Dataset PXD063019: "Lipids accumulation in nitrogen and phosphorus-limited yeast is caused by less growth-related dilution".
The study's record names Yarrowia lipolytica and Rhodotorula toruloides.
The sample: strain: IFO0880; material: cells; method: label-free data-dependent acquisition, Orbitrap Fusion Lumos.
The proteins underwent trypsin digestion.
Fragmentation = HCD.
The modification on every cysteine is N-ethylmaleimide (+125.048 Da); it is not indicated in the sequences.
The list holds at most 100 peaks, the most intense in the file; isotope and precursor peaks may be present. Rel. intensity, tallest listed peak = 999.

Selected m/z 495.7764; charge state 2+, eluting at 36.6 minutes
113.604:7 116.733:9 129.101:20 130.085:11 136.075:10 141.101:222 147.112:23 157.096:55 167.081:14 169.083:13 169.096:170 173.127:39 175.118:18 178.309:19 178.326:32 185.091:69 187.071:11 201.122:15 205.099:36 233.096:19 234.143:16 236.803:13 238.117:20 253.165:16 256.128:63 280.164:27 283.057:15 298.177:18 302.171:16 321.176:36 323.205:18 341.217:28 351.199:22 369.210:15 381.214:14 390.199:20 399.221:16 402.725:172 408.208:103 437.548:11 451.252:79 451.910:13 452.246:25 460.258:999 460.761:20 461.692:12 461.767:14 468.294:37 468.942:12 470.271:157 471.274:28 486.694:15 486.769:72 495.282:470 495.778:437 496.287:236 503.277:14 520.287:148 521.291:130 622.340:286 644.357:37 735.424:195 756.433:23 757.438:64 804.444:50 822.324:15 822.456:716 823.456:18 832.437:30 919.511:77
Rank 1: APSLTLSSSK - firm, 99%
Elemental formula: C42H75N11O16
Calculated mass: 989.5393 Da
Share of listed intensity explained: 71%
Cleavages seen: 8 of 9
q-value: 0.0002
Protein match: BY PROTMAP: gi|472584903|gb|EMS22478.1| tRNA binding protein [Rhodosporidium toruloides NP11] gi|647400962|emb|CDR46849.1| RHTO0S13e02520g1_1 [Rhodosporidium toruloides] (FGENESH: predicted gene_16.162, A0A0K3CS06)
Neutral mass: 989.538 Da
Matched peaks:
y1-H2O+	129.101
y1-NH3+	130.085
a2+	141.101
y1+	147.112
internal-PS-CO	157.096
internal-PS-H2O	167.081
b2+	169.096
internal-SL-CO	173.127
internal-PS	185.091
internal-SL	201.122
y2+	234.143
b3-H2O+	238.117
b3+	256.128
internal-PSL-H2O	280.164
internal-PSL	298.177
internal-SLT	302.171
y3+	321.176
a4+	341.217
b4-H2O+	351.199
b4+	369.210
y4-H2O+	390.199
internal-PSLT	399.221
y8-H2O++	402.725
y4+	408.208
y9-H2O++	451.252
b5-H2O+	452.246
y9++	460.258
y9++ isotope	460.761
precursor-H2O++	486.769
precursor++	495.778
y5-H2O+	503.277
y6+	622.340
y7+	735.424
y8-H2O+	804.444
y8+	822.456
y8+ isotope	823.456
y9+	919.511